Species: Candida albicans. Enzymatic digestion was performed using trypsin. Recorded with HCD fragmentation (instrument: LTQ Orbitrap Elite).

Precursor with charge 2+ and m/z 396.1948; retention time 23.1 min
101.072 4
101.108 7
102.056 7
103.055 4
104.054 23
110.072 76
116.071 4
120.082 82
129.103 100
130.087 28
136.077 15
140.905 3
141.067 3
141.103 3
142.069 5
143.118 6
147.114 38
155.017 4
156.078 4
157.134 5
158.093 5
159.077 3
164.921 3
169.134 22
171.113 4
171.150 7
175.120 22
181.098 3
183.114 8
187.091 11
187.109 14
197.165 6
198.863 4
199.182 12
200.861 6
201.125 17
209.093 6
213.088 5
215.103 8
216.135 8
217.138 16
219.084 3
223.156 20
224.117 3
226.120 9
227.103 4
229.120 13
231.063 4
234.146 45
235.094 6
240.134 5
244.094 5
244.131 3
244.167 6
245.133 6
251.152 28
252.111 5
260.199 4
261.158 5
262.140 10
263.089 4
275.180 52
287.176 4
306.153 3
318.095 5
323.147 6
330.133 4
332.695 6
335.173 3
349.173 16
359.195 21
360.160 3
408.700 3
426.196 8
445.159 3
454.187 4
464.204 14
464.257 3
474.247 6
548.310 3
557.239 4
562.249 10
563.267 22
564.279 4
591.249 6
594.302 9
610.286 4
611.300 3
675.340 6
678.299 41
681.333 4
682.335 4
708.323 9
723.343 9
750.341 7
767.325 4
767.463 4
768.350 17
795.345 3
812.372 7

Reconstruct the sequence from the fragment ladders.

Taking the precursor at m/z 396.1948 with its charge of 2+, we get a neutral mass of 790.375 Da.

y series, reading in from the C-terminus, initial value water plus a proton (19.018):
y1 147.114: +128.096 = K
y2 234.146: +87.032 = S
y3 349.173: +115.027 = D
y4 464.204: +115.031 = D
y5 563.267: +99.063 = V
y6 678.299: +115.032 = D
Between the last y ion and the whole peptide (MH+): 113.08 = L/I

The peptide assignment is IDVDDSK, for which the calculated mass is 790.371 Da. These steps cannot tell L from I.

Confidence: secure, 99%
Peak annotations: y1-H2O 129.103 | y2 234.146 | y6 678.299 | y1 147.114 | y1-NH3 130.087 | y5 563.267 | a2 201.125 | y3 349.173 | y4 464.204 | b2 229.120 | y2-H2O 216.135 | K immonium 101.108 | DDS internal 318.095 | DVD internal 330.133 | DVDD internal 445.159